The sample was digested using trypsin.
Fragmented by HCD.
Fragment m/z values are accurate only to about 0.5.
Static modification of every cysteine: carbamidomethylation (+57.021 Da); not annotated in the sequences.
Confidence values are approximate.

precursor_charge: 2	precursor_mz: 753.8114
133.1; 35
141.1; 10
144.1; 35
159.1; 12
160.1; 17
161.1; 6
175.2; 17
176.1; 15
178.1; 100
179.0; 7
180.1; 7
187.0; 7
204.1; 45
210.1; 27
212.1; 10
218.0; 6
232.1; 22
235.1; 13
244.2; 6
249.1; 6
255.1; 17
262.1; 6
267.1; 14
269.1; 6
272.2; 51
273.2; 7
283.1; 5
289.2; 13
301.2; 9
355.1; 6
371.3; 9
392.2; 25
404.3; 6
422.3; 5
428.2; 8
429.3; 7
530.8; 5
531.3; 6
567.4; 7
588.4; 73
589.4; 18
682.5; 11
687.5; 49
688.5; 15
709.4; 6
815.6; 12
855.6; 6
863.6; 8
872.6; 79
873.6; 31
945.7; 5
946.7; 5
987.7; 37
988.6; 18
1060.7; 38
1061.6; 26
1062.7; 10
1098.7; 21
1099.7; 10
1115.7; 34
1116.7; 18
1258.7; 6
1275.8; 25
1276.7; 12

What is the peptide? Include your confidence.
  CACQDGQVGCVPR: 90%

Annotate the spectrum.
{"872.6": "y(8)", "588.4": "y(5)", "272.2": "y(2)", "687.5": "y(6)", "204.1": "a(2)", "987.7": "y(9)", "133.1": "a(1)", "1115.7": "y(10)", "873.6": "y(8) M+1", "392.2": "b(3)", "1275.8": "y(11)", "232.1": "b(2)", "1098.7": "y(10)-NH3", "589.4": "y(5) M+1", "1116.7": "y(10) M+1", "988.6": "y(9) M+1", "175.2": "y(1)", "255.1": "y(2)-NH3", "688.5": "y(6) M+1", "1276.7": "y(11) M+1", "815.6": "y(7)", "1099.7": "y(10)-NH3 M+1", "371.3": "y(3)", "855.6": "y(8)-NH3", "531.3": "y(4)", "1258.7": "y(11)-NH3"}

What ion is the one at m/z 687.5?
mz=687.5; ion=y(6); description=the last 6 residues (VGCVPR), charge 1+

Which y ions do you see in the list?
y1, y2, y3, y4, y5, y6, y7, y8, y9, y10 and y11.

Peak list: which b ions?
b2 and b3.